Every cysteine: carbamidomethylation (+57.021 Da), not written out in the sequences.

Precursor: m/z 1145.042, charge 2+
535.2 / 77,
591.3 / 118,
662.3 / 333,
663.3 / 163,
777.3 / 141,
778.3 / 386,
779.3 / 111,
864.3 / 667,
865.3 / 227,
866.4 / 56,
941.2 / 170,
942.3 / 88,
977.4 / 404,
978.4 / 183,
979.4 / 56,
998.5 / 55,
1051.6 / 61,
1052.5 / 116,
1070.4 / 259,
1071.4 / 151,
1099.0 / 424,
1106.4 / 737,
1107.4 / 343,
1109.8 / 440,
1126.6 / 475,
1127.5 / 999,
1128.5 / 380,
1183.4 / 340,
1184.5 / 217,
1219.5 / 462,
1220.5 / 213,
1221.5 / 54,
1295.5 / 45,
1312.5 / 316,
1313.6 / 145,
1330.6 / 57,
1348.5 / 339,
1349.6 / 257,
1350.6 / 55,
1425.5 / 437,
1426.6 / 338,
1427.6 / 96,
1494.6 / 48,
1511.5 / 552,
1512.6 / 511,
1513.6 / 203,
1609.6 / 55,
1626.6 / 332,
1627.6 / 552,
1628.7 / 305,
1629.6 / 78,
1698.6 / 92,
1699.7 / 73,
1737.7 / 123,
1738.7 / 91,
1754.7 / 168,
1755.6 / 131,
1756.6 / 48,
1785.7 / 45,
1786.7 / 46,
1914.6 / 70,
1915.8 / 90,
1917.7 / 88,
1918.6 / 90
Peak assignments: 535.2 = b5, 591.3 = y5, 662.3 = y6, 777.3 = y7, 778.3 = b7, 779.3 = b7 isotope, 864.3 = y8, 865.3 = y8 isotope, 941.2 = b8, 942.3 = b8 isotope, 977.4 = y9, 978.4 = y9 isotope, 998.5 = b18-H2O 2+, 1052.5 = y18 2+ or b9-H2O, 1070.4 = b9, 1071.4 = b9 isotope, 1106.4 = y10, 1107.4 = y10 isotope, 1183.4 = b10, 1184.5 = b10 isotope, 1219.5 = y11, 1220.5 = y11 isotope, 1295.5 = b11-NH3, 1312.5 = b11, 1313.6 = b11 isotope, 1330.6 = y12-H2O, 1348.5 = y12, 1349.6 = y12 isotope, 1425.5 = b12, 1426.6 = b12 isotope, 1511.5 = y13, 1626.6 = y14, 1627.6 = b14, 1628.7 = b14 isotope, 1698.6 = b15, 1699.7 = b15 isotope, 1737.7 = y15-NH3, 1738.7 = y15-NH3 isotope, 1754.7 = y15, 1755.6 = y15 isotope, 1785.7 = b16, 1786.7 = b16 isotope, 1914.6 = b17, 1915.8 = b17 isotope, 1917.7 = y16, 1918.6 = y16 isotope
Assignment: GKVSYQDYEIEISDASEVEK (prob. 99%)
Modifications: none
Share of listed intensity explained: 72%
Bond coverage: 14 of 19
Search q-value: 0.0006
Source protein: Interferon-induced GTP-binding protein Mx1 (MX1, P20591)
Position in protein: 122-141
Taxon: Homo sapiens
Neutral mass: 2288.069 Da
Residues the ladder does not order: G1-S4, V18-K20

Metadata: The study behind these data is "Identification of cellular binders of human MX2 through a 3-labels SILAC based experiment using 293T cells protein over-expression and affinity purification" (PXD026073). organism=Homo sapiens. Proteins were subjected to digestion with trypsin. MS/MS acquired on LTQ Orbitrap Velos. Fragment tolerance: 0.5 m/z.